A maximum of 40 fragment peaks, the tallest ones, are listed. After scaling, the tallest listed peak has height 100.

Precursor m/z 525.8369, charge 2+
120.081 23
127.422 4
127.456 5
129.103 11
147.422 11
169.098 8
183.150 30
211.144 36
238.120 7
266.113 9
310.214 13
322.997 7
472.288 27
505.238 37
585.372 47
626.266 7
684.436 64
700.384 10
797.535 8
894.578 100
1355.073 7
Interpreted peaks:
472.29 → y(4)
585.37 → y(5)
684.44 → y(6)
894.58 → y(8)
129.10 → a(2)
183.15 → int. PL-CO
211.14 → int. PL
310.21 → int. VPL
Match: GVPLVLLSPR
Chance of being right: 0.99
PTMs: none
Monoisotopic mass: 1049.6597 Da
Matched intensity: 70%
Bonds covered: 4 of 9
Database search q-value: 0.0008
Species: Trichoplusia ni
Precursor neutral mass: 1049.659 Da
Stretches of unproven order: G1-V2, P3-L4, L7-R10

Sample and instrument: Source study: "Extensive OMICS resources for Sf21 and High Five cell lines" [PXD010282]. Organisms in this study: Spodoptera frugiperda and Trichoplusia ni. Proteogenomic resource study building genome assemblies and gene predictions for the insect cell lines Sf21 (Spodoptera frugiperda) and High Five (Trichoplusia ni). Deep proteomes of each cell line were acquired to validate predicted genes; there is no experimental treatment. Recorded for this sample: strain: High Five; material: cells; extract: tryptic peptides, high pH reversed-phase prefractionated; method: MaxQuant Andromeda peak list, HCD FTMS. Proteins were cut into peptides with trypsin. Where isotope peaks gave a fragment's charge, it was converted to its singly charged m/z.